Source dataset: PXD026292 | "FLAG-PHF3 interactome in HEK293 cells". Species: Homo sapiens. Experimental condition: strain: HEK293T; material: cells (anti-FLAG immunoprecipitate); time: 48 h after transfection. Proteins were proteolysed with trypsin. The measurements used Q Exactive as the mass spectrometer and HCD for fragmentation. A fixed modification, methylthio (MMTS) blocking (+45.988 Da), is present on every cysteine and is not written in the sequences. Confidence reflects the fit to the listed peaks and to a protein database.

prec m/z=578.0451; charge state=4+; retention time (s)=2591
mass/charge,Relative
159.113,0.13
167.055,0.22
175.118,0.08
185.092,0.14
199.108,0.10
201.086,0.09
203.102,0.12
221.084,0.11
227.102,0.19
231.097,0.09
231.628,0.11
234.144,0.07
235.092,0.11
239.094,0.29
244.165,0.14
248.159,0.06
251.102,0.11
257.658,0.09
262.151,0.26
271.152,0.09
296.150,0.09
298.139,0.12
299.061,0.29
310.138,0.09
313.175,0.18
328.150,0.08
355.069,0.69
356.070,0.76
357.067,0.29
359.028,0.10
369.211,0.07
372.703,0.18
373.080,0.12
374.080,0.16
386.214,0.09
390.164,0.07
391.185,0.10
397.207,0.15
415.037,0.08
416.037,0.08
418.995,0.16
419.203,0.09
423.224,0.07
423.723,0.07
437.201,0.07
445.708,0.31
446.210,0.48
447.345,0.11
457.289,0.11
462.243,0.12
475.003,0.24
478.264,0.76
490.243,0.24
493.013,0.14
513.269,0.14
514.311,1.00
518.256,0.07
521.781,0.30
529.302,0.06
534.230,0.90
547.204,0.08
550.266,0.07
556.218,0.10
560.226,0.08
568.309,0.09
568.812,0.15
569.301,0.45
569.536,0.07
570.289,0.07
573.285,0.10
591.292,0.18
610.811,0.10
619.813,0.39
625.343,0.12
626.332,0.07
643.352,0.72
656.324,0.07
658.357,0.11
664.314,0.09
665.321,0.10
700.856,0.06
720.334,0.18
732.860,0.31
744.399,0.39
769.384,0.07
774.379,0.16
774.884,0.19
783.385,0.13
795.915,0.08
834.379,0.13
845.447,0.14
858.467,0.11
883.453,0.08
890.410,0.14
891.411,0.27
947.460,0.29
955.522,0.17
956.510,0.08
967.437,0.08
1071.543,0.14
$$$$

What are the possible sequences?
RM(+15.99)SVTEGGIKYPETTEGGRPK
Match probability: 0.99
Not ruled out: none

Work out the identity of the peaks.
y2 244.165, y5 2+ 257.658, internal GGR 271.152, b5 2+ 296.150, internal PET-H2O 310.138, y6-H2O 2+ 313.175, internal PET 328.150, y7 2+ 372.703, internal YPE 390.164, y8 2+ 423.224, y4 457.289, b4 490.243, y5 514.311, b5-H2O 573.285, b5 591.292, b11-H2O 2+ 610.811, b11 2+ 619.813, y6-H2O 625.343, y6 643.352, b6 720.334, b13 2+ 732.860, y7 744.399, b14-H2O 2+ 774.379, b14-H2O 2+ isotope 774.884, b14 2+ 783.385, b8 834.379, y8 845.447, b9 947.460, y10 1071.543

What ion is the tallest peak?
m/z 514.311 represents y5, namely the last 5 residues (GGRPK), charge 1+.

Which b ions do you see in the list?
b4, b5, b6, b8, b9, b11, b13 and b14.

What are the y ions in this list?
y2, y4, y5, y6, y7, y8 and y10.

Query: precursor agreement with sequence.
The computed m/z is 578.0443; the error is therefore +1.4 ppm.